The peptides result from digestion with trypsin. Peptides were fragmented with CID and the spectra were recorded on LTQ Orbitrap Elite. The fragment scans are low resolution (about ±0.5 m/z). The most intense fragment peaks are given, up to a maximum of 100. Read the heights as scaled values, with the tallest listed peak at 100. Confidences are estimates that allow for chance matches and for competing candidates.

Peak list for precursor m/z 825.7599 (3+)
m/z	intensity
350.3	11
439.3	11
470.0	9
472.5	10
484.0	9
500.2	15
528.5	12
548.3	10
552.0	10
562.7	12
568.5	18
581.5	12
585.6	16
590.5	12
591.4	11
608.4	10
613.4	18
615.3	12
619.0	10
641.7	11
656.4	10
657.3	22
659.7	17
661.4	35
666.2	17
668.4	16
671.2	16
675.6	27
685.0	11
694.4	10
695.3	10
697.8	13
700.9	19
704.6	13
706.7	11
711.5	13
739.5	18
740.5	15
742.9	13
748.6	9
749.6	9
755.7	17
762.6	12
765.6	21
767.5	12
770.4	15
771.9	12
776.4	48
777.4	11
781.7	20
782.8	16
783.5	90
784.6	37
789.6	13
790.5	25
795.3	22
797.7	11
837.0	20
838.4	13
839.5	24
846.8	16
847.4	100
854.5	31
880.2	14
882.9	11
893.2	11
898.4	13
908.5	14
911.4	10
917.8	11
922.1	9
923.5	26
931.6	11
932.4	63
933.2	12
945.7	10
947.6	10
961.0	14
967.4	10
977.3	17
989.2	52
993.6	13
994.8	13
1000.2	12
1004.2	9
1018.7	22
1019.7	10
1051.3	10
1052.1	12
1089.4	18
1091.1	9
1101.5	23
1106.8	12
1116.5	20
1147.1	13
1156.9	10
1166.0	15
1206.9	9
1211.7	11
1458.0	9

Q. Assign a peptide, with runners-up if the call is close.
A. ALADEIGIPFLETSAK(carb)DATNVEK
Confidence: fairly confident

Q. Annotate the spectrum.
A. b5 (500.2), y5 (590.5), b6 (613.4), y6 (661.4), y12++ (668.4), y7 (776.4), y7 isotope (777.4), b8 (783.5), b8 isotope (784.6), y17++ (932.4), y8 (947.6), y9 (1018.7), y9 isotope (1019.7), b20++ (1051.3)

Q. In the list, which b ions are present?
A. b5, b6, b8 and b20.

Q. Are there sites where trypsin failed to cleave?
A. The peptide contains none.

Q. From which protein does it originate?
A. Uncharacterized protein (LOC123078382, A0A1D5W7M8, Triticum aestivum), residues 156 to 178 (other genes whose proteins hold it: 2).